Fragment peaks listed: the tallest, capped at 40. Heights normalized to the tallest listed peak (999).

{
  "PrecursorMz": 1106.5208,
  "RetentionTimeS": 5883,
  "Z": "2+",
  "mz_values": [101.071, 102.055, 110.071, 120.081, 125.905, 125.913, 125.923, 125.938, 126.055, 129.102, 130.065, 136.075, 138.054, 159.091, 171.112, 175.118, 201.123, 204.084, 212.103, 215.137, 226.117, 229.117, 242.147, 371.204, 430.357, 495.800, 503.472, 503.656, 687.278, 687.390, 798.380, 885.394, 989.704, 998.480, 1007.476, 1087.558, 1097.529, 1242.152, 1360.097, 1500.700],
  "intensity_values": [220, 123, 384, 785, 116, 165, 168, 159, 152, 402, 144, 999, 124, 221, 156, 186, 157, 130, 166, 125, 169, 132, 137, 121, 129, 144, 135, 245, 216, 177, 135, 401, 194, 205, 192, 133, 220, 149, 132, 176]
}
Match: NPQGPFATCQAVLSPSEYFR
Confidence: highly likely, 90%
Runners-up: -
Error: -6.7 ppm | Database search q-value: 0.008 | Protein's organism: Homo sapiens | Measured neutral mass: 2211.027 Da | Order not shown by the fragments: N1-P2, Q3-A7, T8-V12, P15-F19
Peak assignments: y1 at 175.118 | y6 at 798.380 | y7 at 885.394 | y8 at 998.480 | y13 at 1500.700 | b2 at 212.103 | precursor-H2O²⁺ at 1097.529 | imm. Q at 101.071 | imm. E at 102.055 | imm. F at 120.081 | imm. Y at 136.075

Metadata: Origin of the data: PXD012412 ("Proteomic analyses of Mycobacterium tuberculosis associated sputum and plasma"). The study's record names Mycobacterium tuberculosis and Homo sapiens. The sample: extract: FASP tryptic digest. Digestion protease: trypsin. Spectra were acquired by HCD fragmentation; the instrument was Q Exactive.